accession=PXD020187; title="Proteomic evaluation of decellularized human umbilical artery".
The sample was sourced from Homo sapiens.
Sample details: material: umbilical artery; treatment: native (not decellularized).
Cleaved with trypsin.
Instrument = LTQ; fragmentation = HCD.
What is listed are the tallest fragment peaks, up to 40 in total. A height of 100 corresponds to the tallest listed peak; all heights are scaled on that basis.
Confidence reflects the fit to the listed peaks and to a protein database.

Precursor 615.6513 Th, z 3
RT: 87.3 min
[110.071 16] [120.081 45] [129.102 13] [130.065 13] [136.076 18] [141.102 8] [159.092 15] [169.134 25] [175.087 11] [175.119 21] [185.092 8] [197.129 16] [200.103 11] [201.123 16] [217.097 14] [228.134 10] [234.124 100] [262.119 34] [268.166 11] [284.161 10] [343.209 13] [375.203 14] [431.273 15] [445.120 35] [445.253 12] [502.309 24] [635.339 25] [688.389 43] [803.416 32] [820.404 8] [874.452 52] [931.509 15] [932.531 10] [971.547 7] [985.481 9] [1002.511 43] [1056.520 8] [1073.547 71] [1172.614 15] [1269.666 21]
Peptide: NFINSPVAQADWAAK[Carbamidomethyl]R
Reliability: moderate, 75%
Measured neutral mass: 1843.932 Da
Labelled peaks: 120.081 -> F immonium, 159.092 -> W immonium, 169.134 -> int(PV-CO), 175.119 -> y1+, 185.092 -> int(SP), 197.129 -> int(PV), 200.103 -> int(AQ), 228.134 -> int(IN), 234.124 -> a2+, 262.119 -> b2+, 268.166 -> int(PVA), 284.161 -> int(SPV), 343.209 -> y2-NH3+, 375.203 -> b3+, 431.273 -> y3+, 502.309 -> y4+, 635.339 -> y11++, 688.389 -> y5+, 803.416 -> y6+, 874.452 -> y7+, 985.481 -> y8-NH3+, 1002.511 -> y8+, 1056.520 -> y9-NH3+, 1073.547 -> y9+, 1172.614 -> y10+, 1269.666 -> y11+